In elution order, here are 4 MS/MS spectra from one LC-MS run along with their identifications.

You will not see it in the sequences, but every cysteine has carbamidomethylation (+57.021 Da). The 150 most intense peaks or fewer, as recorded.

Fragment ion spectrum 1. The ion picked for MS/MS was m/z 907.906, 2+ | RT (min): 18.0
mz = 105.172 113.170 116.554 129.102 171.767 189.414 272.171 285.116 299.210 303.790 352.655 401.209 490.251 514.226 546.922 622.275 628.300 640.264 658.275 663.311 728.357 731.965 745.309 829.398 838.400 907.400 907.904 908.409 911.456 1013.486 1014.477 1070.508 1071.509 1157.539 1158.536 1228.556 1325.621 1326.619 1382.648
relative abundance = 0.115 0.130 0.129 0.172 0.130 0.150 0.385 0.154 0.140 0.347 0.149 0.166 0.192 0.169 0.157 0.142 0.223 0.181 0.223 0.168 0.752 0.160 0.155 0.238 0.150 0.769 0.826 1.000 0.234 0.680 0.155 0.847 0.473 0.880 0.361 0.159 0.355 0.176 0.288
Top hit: GSSGGSGPASGPSTPTEEPR
ID confidence: fairly high, 90%
Assignments: y2 272.171, y3 401.209, b9-H2O 640.264, b9 658.275, y13²⁺ 663.311, y6 728.357, b10 745.309, y7 829.398, precursor²⁺ 907.904, precursor²⁺ iso1 908.409, y9 1013.486, y10 1070.508, y10 iso1 1071.509, y11 1157.539, y11 iso1 1158.536, y13 1325.621, y13 iso1 1326.619, y14 1382.648

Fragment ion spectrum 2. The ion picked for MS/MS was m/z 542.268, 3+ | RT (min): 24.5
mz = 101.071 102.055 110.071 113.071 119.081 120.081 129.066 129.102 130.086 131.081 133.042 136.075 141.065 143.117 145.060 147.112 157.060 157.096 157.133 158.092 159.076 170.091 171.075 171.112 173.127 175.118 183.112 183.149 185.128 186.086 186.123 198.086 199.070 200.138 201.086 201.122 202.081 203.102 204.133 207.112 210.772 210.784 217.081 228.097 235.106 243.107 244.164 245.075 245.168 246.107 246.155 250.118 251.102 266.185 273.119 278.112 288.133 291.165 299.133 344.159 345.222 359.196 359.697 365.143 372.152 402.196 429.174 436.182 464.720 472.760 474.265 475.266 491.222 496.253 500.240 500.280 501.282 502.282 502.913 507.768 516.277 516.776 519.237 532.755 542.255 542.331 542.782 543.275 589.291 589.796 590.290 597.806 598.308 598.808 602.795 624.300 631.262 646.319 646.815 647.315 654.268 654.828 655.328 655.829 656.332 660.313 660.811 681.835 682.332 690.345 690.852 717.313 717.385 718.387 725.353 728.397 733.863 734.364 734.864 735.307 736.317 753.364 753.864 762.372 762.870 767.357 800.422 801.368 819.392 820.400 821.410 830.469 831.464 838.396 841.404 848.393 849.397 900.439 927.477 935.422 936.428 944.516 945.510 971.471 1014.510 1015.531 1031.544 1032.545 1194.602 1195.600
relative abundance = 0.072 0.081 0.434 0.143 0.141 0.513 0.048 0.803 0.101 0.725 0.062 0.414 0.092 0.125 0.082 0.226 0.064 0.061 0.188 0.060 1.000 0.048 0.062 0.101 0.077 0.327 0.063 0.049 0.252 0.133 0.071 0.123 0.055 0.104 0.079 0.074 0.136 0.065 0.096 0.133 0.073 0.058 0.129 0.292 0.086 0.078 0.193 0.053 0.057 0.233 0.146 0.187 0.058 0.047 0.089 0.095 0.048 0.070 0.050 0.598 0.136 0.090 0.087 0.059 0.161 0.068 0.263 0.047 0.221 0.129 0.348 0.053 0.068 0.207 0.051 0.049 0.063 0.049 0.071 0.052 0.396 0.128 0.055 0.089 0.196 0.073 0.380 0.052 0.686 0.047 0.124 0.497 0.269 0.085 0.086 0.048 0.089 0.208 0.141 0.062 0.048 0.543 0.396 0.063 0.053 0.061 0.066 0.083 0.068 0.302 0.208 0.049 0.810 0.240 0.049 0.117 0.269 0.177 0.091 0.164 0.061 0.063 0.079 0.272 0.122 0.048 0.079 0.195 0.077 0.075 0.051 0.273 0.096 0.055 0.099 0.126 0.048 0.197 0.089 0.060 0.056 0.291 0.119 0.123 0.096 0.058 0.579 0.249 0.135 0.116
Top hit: TGSANYSNIKDEVAR
ID confidence: high, 99%
Assignments: immonium E 102.055, a2 131.081, immonium Y 136.075, b2-H2O 141.065, int. VA-CO 143.117, int. GS 145.060, y1-NH3 158.092, b2 159.076, int. VA 171.112, y1 175.118, int. AN 186.086, int. SN 202.081, int. DE-CO 217.081, b3-H2O 228.097, int. DE 245.075, b3 246.107, y2 246.155, int. NY-CO 250.118, int. YS 251.102, int. SAN 273.119, int. NY 278.112, b4-H2O 299.133, y3 345.222, y6²⁺ 359.196, int. NYS 365.143, int. SANY 436.182, y8²⁺ 472.760, y4 474.265, y4 iso1 475.266, y9²⁺ 516.277, y9²⁺ iso1 516.776, y5 589.291, y5 iso1 590.290, y10²⁺ 597.806, y10²⁺ iso1 598.308, y10²⁺ iso2 598.808, y11-NH3²⁺ 646.319, y11-NH3²⁺ iso1 646.815, y11-NH3²⁺ iso2 647.315, y11²⁺ 654.828, y11²⁺ iso1 655.328, y11²⁺ iso2 655.829, y11²⁺ iso3 656.332, y12-NH3²⁺ 681.835, y12-NH3²⁺ iso1 682.332, y12²⁺ 690.345, y12²⁺ iso1 690.852, y6 717.385, y6 iso1 718.387, y13-NH3²⁺ 725.353, y13²⁺ 733.863, y13²⁺ iso1 734.364, y13²⁺ iso2 734.864, y14-H2O²⁺ 753.364, y14-NH3²⁺ 753.864, y14²⁺ 762.372, y14²⁺ iso1 762.870, y7 830.469, y8-NH3 927.477, y8 944.516, y9-NH3 1014.510, y9 1031.544, y9 iso1 1032.545, y10 1194.602, y10 iso1 1195.600

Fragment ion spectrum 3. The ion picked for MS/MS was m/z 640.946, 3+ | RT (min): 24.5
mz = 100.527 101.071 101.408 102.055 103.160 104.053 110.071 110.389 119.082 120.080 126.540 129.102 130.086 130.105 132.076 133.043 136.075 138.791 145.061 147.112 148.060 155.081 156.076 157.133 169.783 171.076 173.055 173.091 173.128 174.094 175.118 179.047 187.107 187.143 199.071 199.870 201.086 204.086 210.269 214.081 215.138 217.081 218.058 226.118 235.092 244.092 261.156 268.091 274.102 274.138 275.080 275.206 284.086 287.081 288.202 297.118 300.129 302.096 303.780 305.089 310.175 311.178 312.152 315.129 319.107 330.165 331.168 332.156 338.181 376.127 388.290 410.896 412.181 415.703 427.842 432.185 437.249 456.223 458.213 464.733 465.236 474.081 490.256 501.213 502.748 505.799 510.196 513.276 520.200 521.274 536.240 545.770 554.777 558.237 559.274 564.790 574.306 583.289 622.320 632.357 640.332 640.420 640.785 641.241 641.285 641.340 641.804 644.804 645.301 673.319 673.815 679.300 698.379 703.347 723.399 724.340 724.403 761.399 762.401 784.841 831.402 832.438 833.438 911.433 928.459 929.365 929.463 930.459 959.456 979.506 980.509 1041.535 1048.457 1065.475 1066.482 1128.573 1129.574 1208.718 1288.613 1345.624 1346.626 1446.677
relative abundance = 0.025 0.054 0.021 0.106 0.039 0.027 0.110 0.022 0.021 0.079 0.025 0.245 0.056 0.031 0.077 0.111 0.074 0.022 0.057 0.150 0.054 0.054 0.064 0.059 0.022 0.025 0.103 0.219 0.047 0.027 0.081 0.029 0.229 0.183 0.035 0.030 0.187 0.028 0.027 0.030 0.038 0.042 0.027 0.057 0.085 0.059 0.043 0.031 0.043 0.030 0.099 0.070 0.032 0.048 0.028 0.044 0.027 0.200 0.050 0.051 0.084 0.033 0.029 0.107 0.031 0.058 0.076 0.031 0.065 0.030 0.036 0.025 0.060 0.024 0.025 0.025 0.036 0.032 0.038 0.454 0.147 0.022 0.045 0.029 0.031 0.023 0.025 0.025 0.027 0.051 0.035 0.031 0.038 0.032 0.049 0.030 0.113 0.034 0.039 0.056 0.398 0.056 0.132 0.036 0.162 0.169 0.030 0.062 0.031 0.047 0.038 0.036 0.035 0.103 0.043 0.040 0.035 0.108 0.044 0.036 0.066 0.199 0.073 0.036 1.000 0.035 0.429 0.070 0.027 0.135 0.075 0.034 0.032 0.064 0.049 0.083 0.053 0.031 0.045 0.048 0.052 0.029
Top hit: AENCTGCSIPQEHVYR
ID confidence: high, 99%
Assignments: immonium Q 101.071, immonium E 102.055, immonium H 110.071, immonium C(cam) 133.043, immonium Y 136.075, a2 173.091, a2 iso1 174.094, y1 175.118, b2 201.086, int. GC 218.058, int. PQ 226.118, int. EN 244.092, int. NC 275.080, int. GCS-H2O 287.081, b3-H2O 297.118, int. GCS 305.089, b3 315.129, int. CTG 319.107, y2 338.181, int. NCT 376.127, y3 437.249, y7-NH3²⁺ 456.223, y7²⁺ 464.733, y7²⁺ iso1 465.236, y8²⁺ 521.274, y13³⁺ 536.240, y9²⁺ 564.790, y4 574.306, y10²⁺ 644.804, y10²⁺ iso1 645.301, y11²⁺ 673.319, y11²⁺ iso1 673.815, y5 703.347, y6 831.402, y7-NH3 911.433, y7 928.459, y7 iso1 929.463, y7 iso2 930.459, y8 1041.535, y9 1128.573, y9 iso1 1129.574, y10 1288.613, y11 1345.624, y11 iso1 1346.626, y12 1446.677

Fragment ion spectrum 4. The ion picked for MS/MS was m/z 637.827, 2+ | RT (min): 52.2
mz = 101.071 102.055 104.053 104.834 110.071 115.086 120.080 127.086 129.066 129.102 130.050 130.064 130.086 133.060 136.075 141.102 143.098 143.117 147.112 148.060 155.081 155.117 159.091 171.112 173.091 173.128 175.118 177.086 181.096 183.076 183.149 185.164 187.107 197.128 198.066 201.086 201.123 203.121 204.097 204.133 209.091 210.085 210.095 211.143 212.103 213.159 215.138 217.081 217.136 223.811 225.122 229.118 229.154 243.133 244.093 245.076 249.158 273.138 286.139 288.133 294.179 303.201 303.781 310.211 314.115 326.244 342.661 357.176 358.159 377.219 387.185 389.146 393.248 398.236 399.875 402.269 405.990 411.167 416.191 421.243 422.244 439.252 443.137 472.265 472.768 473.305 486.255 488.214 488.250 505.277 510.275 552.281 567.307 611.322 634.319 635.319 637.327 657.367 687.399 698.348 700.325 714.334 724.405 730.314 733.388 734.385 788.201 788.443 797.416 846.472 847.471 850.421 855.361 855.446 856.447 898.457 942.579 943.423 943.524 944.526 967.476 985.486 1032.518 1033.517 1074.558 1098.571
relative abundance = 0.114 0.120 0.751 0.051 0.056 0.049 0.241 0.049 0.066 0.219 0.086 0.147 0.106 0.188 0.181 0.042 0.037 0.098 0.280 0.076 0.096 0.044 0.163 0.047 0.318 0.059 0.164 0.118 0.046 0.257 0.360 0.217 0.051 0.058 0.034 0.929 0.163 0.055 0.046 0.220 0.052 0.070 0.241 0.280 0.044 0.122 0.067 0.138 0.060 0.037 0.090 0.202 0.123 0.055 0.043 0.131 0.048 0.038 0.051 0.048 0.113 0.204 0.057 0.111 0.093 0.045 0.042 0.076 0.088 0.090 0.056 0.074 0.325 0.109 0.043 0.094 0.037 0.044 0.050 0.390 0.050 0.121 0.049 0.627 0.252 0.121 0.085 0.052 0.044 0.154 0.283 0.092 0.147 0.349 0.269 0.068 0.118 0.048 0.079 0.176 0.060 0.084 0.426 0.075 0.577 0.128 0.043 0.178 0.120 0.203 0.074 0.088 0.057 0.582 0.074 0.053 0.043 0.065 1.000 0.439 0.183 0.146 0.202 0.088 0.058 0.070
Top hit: EAMPLVEQMVK
ID confidence: high, 99%
Assignments: immonium Q 101.071, a1 102.055, immonium M 104.053, y1-H2O 129.102, y1-NH3 130.086, y1 147.112, a2 173.091, b2-H2O 183.076, b2 201.086, y2-NH3 229.154, int. PLV 310.211, b3-H2O 314.115, int. VEQ 357.176, y3 377.219, int. EQM 389.146, b4-H2O 411.167, int. PLVE 439.252, y8²⁺ 472.265, y8²⁺ iso1 472.768, int. VEQM 488.214, y4-NH3 488.250, y4 505.277, int. PLVEQ 567.307, y5 634.319, y5 iso1 635.319, int. PLVEQM 698.348, y6 733.388, y6 iso1 734.385, y7 846.472, y7 iso1 847.471, y8 943.524, y8 iso1 944.526, y9 1074.558

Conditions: The sample under study is from Actinia fragacea. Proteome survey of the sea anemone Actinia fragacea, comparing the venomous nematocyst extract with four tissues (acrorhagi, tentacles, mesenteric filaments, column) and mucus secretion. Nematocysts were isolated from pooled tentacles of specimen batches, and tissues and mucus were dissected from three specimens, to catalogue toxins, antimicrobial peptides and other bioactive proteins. Sample conditions: extract: SDT buffer protein extract, trypsin digest. Proteins were cut into peptides with trypsin. These are HCD spectra acquired on Q Exactive HF.